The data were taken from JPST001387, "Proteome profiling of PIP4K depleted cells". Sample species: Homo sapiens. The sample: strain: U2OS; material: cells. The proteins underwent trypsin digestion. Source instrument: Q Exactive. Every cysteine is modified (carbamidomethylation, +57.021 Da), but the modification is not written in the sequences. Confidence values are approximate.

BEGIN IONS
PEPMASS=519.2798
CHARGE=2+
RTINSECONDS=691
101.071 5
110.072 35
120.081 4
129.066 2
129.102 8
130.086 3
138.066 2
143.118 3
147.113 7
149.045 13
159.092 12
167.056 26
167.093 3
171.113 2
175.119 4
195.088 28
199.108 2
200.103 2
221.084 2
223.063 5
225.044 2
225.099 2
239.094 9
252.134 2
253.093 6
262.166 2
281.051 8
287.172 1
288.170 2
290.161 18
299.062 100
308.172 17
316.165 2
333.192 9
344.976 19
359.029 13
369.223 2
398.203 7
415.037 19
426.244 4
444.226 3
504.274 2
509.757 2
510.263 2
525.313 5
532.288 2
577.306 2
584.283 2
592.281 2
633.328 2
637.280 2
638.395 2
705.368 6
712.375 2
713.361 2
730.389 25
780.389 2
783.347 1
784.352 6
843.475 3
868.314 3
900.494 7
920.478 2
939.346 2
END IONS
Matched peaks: 101.071 [immonium Q], 110.072 [immonium H], 129.102 [y(1)-H2O], 130.086 [y(1)-NH3], 147.113 [y(1)], 159.092 [immonium W], 167.093 [a(2)], 195.088 [b(2)], 290.161 [b(3)-H2O], 308.172 [b(3)], 316.165 [y(2)-NH3], 333.192 [y(2)], 398.203 [internal PTAQ], 444.226 [y(3)-NH3], 532.288 [y(4)], 577.306 [b(6)], 584.283 [internal PTAQW], 705.368 [b(7)], 712.375 [y(6)-H2O], 713.361 [y(6)-NH3], 730.389 [y(6)], 843.475 [y(7)], 900.494 [y(8)]
Best match: HGIPTAQWK
Estimated confidence: secure
Next best: none
Modified residues: none
Precursor mass error: -0.4 ppm
Share of listed intensity explained: 42%
Backbone bonds with an ion: 7 of 8
Observed mass: 1036.545 Da
Order taken from the database: P4-T5